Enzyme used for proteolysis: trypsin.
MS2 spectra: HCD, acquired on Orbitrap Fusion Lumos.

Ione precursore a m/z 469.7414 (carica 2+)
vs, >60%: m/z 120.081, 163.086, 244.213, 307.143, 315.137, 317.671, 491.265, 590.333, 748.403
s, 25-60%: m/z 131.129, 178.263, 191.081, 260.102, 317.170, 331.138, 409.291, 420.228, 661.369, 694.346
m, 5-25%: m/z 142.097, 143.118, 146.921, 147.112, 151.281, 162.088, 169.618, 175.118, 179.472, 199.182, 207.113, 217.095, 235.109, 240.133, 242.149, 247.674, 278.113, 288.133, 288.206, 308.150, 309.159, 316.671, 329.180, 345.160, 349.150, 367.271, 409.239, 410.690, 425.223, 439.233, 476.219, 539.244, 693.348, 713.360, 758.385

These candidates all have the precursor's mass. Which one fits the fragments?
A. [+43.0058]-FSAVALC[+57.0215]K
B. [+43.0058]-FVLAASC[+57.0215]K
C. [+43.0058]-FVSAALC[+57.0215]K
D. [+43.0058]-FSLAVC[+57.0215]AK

The answer is A, [+43.0058]-FSAVALC[+57.0215]K.

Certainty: 0.90
Assigned peaks: imm(F) at 120.081, y1 at 147.112, a1 at 163.086, b1 at 191.081, internal-AVA at 242.149, b2-H2O at 260.102, b2 at 278.113, y2 at 307.143, internal-SAVA at 329.180, b3-H2O at 331.138, internal-ALC[+57.0215] at 345.160, b3 at 349.150, y3 at 420.228, y4 at 491.265, y5 at 590.333, y6 at 661.369, y7 at 748.403